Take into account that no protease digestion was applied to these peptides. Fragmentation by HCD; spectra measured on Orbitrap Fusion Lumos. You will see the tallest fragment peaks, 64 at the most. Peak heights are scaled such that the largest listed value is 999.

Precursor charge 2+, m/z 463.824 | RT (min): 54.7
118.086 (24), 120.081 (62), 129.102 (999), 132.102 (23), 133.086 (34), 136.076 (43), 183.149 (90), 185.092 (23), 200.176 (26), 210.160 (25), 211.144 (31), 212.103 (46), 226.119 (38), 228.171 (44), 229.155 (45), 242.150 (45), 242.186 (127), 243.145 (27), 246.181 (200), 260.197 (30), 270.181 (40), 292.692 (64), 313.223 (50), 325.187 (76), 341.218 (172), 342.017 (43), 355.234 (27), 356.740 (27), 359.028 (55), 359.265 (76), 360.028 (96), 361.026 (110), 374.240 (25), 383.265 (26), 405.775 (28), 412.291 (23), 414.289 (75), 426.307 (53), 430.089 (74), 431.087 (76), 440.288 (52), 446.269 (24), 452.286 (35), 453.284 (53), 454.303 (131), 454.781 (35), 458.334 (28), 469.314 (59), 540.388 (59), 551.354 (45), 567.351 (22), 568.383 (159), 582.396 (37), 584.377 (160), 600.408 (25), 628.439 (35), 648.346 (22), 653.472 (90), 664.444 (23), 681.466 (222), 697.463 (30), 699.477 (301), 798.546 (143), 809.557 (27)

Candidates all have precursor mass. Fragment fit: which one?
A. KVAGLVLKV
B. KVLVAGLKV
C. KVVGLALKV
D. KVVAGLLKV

A, i.e. KVAGLVLKV. b and y ions matched in the spectrum: 12 for A, 9 for B, 10 for C and 10 for D.

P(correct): 0.99
What each peak is: 118.086 [y1], 246.181 [y2], 359.265 [y3], 458.334 [y4], 628.439 [y6], 699.477 [y7], 798.546 [y8], 228.171 [b2], 469.314 [b5], 568.383 [b6], 681.466 [b7], 809.557 [b8], 229.155 [y2-17], 210.160 [b2-18], 211.144 [b2-17], 452.286 [b5-17], 551.354 [b6-17], 664.444 [b7-17], 200.176 [a2], 540.388 [a6], 653.472 [a7], 242.150 [int AGL], 270.181 [int GLV], 341.218 [int VAGL], 383.265 [int GLVL]